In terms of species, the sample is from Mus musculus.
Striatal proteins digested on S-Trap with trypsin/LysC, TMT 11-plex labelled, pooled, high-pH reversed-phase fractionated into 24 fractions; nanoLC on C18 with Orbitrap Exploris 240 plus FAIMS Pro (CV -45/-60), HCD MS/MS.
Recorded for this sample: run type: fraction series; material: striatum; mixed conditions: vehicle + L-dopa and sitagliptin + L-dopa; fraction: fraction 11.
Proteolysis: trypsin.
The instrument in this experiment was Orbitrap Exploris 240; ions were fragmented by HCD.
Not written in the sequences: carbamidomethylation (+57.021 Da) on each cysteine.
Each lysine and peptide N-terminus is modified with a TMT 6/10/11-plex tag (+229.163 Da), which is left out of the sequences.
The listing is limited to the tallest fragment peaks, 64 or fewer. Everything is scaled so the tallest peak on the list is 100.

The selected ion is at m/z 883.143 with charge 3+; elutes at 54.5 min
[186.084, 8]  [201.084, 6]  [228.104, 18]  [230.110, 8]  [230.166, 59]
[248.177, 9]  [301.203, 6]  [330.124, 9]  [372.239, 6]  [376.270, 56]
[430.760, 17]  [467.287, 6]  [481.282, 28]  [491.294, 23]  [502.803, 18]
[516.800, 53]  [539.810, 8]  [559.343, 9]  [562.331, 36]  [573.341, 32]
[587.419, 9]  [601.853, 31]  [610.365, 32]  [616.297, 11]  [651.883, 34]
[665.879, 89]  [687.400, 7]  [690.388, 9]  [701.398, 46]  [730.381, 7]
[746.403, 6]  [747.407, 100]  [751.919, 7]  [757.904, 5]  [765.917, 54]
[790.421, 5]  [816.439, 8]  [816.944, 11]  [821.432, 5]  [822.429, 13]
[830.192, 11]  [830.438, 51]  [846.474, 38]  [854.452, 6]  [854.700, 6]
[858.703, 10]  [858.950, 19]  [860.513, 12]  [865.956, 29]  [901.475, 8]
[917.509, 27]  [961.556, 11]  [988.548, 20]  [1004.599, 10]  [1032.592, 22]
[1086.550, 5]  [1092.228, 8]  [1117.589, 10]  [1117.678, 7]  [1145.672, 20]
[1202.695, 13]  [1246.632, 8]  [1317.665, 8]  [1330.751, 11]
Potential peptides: {"KSGETALGQAEEAAVGQADK": 0.99}
Mods: only the fixed ones | Theoretical neutral mass: 2646.4433 Da | Bond coverage: 17 of 19 | Protein's organism: Mus musculus | Stretches of unproven order: S2-E4
Labelled peaks: 747.407 (y5), 665.879 (b9^2), 230.166 (cleaved tag), 376.270 (y1), 765.917 (b11^2), 516.800 (b6^2), 830.438 (b12^2), 701.398 (b10^2), 846.474 (y6), 562.331 (y3), 573.341 (b7^2), 601.853 (b8^2), 865.956 (b13^2), 481.282 (b5^2), 917.509 (y7), 491.294 (y2), 1032.592 (b6), 988.548 (y8), 1145.672 (b7), 430.760 (b4^2), 1202.695 (b8), 860.513 (b4), 961.556 (b5), 1330.751 (b9), 1004.599 (a6), 1117.589 (y9), 330.124 (AEE internal), 587.419 (b1), 690.388 (y4), 186.084 (GQ internal), 901.475 (b14^2), 1246.632 (y10), 1317.665 (y11), 730.381 (y5-NH3), 1117.678 (a7), 201.084 (AE internal), 821.432 (b12-H2O^2)